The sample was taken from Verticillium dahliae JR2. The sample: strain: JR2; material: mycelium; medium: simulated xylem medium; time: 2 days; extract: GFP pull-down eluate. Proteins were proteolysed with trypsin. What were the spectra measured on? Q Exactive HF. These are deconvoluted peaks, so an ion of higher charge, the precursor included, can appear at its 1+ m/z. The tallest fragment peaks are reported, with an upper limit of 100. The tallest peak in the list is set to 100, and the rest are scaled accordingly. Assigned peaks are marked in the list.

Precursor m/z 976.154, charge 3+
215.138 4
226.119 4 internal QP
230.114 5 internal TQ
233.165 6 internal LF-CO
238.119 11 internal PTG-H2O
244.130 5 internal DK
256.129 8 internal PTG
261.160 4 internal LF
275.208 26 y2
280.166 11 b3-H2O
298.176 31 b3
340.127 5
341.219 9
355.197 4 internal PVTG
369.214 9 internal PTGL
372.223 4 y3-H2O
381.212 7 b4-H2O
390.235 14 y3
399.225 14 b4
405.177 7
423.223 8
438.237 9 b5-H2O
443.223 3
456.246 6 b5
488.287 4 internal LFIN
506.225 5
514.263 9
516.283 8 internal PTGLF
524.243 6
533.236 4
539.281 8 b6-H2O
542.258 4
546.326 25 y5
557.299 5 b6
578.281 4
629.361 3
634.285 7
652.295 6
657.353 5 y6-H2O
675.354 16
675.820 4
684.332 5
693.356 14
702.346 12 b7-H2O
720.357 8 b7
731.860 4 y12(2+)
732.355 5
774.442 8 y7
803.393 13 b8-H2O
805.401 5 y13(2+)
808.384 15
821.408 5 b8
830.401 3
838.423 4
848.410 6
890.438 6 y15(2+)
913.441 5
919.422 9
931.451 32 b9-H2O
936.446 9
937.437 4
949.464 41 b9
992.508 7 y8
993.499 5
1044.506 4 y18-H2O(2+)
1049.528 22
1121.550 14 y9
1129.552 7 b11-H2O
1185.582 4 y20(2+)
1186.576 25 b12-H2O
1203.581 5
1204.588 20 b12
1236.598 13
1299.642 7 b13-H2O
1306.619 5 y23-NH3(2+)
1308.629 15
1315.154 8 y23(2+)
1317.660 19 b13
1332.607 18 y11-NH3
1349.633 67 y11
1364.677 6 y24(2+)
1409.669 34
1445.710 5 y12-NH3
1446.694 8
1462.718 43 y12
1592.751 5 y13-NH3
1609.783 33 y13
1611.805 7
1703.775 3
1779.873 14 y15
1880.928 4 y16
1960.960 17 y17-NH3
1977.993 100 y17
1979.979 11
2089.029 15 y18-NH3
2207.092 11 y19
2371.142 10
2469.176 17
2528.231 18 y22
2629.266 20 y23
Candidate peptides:
  TPVTGTYTQPTGLFINNEW[Dioxidation]VEGVDKK (medium, 70%)
  PTVTGTYTQPTGLFINNEW[Dioxidation]VEGVDKK (very low, 15%)
Two adjacent residues could be the other way round.
Neutral mass: 2925.440 Da